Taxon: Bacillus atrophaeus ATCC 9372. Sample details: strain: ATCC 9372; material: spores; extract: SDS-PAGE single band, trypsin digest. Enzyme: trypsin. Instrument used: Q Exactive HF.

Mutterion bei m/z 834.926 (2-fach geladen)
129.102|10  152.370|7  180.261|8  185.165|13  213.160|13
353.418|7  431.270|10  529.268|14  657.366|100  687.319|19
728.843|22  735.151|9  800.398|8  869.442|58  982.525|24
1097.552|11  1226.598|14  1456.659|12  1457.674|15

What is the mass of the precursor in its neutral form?
1667.837 Da; that is (m/z − 1.00728) times 2.

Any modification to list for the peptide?
No reportable modification.

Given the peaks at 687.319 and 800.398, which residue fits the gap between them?
Gap of 113.079 observed, consistent with residue mass 113.084 for leucine or isoleucine (L/I).

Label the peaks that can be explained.
431.270 y(3), 657.366 y(5), 869.442 y(7), 982.525 y(8), 1097.552 y(9), 1226.598 y(10), 728.843 y(12)^2, 213.160 b(2), 687.319 b(6), 800.398 b(7), 129.102 y(1)-18, 185.165 a(2)

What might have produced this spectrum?
  VLTEEDLPDPEQRK (secure, 99%)

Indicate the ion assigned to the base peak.
What appears at m/z 657.366 is y(5), namely the last 5 residues (PEQRK), charge 1+.